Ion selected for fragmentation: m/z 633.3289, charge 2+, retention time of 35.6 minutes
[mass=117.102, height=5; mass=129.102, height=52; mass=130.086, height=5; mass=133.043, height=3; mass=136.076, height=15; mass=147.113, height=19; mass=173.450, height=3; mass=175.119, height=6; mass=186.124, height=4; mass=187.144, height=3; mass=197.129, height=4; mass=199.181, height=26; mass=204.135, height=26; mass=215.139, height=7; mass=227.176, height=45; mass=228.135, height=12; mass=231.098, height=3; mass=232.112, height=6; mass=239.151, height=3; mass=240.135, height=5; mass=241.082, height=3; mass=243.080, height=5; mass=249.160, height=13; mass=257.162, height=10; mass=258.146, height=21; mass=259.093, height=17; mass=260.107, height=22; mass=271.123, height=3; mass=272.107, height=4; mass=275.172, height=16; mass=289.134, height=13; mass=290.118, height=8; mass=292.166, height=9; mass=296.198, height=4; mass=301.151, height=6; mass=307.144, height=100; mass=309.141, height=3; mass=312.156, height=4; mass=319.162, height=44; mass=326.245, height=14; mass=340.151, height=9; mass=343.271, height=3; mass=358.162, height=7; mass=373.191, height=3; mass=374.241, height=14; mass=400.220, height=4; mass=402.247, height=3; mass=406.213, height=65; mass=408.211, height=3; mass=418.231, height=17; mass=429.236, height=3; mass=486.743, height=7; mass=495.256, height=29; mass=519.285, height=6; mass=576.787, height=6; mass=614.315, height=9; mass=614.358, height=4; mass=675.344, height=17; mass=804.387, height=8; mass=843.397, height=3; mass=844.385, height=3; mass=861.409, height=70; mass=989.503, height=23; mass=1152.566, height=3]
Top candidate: IYKGEGSENLR
Certainty: confident
Modified residues: none | Chemical formula: C54H88N16O19 | Precursor mass error: +1.6 ppm | Bond coverage: 7 of 10 | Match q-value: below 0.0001 | Protein's organism: Fusobacterium nucleatum | Measured neutral mass: 1264.643 Da | Order not fixed by the main ion series: G6-E8, N9-L10
Explained peaks:
136.076 → immonium Y
175.119 → y1
249.160 → a2
301.151 → y5-NH3++
402.247 → y3
486.743 → y9-NH3++
495.256 → y9++
576.787 → y10++
675.344 → y6
804.387 → y7
843.397 → y8-H2O
844.385 → y8-NH3
861.409 → y8
989.503 → y9
1152.566 → y10

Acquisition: Taxon: Fusobacterium nucleatum subsp. nucleatum ATCC 23726. Experimental condition: strain: ATCC 23726; material: cells; genome: NZ_CP028109.1. Digest: trypsin. Acquisition details: instrument Orbitrap Fusion, fragmentation HCD.